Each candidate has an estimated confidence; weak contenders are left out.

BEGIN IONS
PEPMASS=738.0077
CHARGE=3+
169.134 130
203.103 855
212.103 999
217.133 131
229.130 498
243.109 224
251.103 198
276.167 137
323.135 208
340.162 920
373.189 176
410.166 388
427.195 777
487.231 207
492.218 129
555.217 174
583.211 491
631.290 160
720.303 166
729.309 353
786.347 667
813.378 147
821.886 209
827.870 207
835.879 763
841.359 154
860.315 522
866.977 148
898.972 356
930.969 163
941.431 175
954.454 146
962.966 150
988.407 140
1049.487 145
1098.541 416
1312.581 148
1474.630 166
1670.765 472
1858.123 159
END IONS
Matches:
1. GTDDGHGGYKPFQNPVPNQSP: highly likely
Modifications: none
Elemental formula: C96H138N28O33
Monoisotopic mass: 2210.9981 Da
Intensity explained: 63%
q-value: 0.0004
Taxon: Mus musculus
Residues whose order the peaks leave open: G1-H6, G7-Y9, P11-N14, P17-N18, S20-P21
Fragment assignments: 203.10 y2 | 212.10 int(NP) | 243.11 int(QN) | 340.16 int(QNP) | 373.19 int(PFQ) | 427.20 y4-H2O | 487.23 int(PFQN) | 555.22 a6 | 583.21 b6 | 729.31 b14-NH3++ | 786.35 b15++ | 835.88 b16++ | 860.32 b9 | 941.43 b18++ | 988.41 b10 | 1474.63 b14 | 1670.77 b16

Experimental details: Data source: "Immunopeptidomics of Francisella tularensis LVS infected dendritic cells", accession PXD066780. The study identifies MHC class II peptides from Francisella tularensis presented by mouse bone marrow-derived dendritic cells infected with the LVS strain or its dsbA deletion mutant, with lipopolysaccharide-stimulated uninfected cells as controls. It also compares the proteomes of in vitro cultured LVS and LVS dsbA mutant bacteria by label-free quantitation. The workflow contained no protease digestion step. Instrument = Q Exactive.